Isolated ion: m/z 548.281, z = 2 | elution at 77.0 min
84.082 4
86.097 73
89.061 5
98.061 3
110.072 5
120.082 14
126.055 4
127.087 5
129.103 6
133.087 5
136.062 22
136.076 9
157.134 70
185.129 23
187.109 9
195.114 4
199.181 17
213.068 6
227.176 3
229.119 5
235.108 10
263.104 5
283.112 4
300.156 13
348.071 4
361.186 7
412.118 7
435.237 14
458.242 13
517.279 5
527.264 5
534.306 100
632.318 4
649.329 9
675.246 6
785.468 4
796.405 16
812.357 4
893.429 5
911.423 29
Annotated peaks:
86.10: imm L/I
120.08: imm F
136.08: imm Y
157.13: a2
185.13: b2
229.12: int. LD
235.11: int. DF-CO
263.10: int. DF
300.16: b3
517.28: y4-NH3
534.31: y4
649.33: y5
796.41: y6
893.43: y7-H2O
911.42: y7
Best candidate: ALDFDPYRV (0.99)
Mods: none
Molecular formula: C51H74N12O15
Matched intensity: 70%
Bonds covered: 4 of 8
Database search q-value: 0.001
Organism: Homo sapiens
Observed mass: 1094.547 Da
Residues whose order the peaks leave open: A1-L2, P6-V9

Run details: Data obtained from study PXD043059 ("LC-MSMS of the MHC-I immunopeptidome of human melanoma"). The biological material was derived from Homo sapiens. Enzyme field: none; sample not digested. Instrument | orbitrap.